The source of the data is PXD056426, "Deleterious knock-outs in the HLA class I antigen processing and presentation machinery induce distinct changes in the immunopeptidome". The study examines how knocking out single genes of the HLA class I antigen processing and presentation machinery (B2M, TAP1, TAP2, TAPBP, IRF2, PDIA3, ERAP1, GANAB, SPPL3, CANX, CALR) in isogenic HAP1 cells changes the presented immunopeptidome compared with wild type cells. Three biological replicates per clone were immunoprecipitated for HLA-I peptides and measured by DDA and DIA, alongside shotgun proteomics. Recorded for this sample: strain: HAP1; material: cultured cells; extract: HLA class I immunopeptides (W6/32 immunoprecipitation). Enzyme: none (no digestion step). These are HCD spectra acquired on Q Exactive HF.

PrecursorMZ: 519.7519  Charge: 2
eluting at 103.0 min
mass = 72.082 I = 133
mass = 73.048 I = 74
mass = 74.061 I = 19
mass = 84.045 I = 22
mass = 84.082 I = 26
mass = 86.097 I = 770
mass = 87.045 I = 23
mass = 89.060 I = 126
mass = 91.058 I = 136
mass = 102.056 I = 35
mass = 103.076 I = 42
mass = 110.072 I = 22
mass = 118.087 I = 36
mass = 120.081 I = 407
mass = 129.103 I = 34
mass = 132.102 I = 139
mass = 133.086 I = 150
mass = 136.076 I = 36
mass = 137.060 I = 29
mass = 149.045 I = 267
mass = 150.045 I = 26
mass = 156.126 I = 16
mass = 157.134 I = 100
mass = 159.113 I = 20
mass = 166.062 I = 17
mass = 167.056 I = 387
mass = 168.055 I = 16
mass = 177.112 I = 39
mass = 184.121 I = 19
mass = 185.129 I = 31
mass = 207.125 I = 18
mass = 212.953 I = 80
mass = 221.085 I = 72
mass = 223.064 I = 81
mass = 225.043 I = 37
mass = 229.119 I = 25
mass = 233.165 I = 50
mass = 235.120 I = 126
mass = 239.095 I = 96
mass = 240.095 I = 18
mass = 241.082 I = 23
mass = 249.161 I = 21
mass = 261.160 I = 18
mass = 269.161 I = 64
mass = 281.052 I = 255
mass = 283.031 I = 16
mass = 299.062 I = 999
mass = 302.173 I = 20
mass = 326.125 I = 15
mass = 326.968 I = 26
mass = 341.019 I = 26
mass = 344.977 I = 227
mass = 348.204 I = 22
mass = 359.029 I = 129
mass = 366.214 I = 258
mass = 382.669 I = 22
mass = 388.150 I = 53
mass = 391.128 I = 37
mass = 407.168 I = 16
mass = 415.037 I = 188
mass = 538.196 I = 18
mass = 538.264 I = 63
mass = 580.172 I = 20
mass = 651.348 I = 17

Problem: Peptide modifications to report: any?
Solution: Yes, it carries cyclisation to pyroglutamate on the N-terminus.

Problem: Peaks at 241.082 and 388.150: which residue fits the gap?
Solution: The observed gap, 147.068, agrees with the residue mass of phenylalanine (F), 147.068.

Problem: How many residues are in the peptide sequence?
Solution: 9 amino acid residues.

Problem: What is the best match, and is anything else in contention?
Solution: (pyro)-QEFLGDPHL
Assignment confidence: 99%

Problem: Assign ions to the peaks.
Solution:
mz,ion
84.045,a1
86.097,immonium L/I
102.056,immonium E
110.072,immonium H
120.081,immonium F
132.102,y1
241.082,b2
269.161,y2
348.204,y3-H2O
366.214,y3
388.150,b3
407.168,int. GDPH
538.264,y5
651.348,y6

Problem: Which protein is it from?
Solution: Gamma-tubulin complex component 4 (TUBGCP4, Q9UGJ1), residues 109 to 117.

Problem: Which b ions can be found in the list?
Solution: b2 and b3.

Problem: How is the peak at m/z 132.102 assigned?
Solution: The peak at m/z 132.102 belongs to y1, i.e. the last residue (L), charge 1+.